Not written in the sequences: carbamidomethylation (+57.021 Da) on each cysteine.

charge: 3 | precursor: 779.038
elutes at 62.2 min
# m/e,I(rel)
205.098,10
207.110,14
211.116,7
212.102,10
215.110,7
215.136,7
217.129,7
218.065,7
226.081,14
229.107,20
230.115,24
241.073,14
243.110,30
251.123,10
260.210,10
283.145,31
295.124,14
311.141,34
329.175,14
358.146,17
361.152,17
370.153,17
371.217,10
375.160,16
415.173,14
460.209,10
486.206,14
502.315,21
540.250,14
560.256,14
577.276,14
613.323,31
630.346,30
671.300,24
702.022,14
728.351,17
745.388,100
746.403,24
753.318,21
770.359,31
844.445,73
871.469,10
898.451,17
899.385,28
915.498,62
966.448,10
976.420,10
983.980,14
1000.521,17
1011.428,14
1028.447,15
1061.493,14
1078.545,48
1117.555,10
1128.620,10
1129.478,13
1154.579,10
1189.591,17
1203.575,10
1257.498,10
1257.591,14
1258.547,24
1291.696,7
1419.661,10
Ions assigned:
630.346,y5
745.388,y6 +D
844.445,y7 +V
915.498,y8 +A
1078.545,y9 +Y
311.141,b2 +YF
770.359,b6
899.385,b7 +E
1028.447,b8 +E
1129.478,b9 +T
613.323,y5-NH3
728.351,y6-NH3
898.451,y8-NH3
1189.591,y10-NH3
1419.661,y12-NH3
753.318,b6-NH3
1011.428,b8-NH3
283.145,a2
212.102,int(TQ-H2O)
230.115,int(TQ)
243.110,int(QN)
361.152,int(MTQ)
Candidates, best first:
1. YFMTQVEETQYAVDQNQLK (99%)
Modifications: none; Formula: C103H155N25O35S; Theoretical neutral mass: 2334.0838 Da; Intensity explained: 55%; Observed mass: 2334.092 Da; Order not shown by the fragments: Y1-F2, M3-V6, Q15-K19

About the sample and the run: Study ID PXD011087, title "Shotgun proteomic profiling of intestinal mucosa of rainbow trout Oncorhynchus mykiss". Sample organism: Oncorhynchus mykiss. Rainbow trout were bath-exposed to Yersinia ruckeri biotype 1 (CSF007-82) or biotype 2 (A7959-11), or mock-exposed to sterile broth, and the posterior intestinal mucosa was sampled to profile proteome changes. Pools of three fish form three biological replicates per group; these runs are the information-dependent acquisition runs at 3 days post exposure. Sample details: material: posterior intestinal mucosa; treatment: Yersinia ruckeri biotype 2 (A7959-11) bath exposure; time: 3 days post exposure; extract: FASP tryptic digest. Protease used: trypsin. Source instrument: TripleTOF 5600.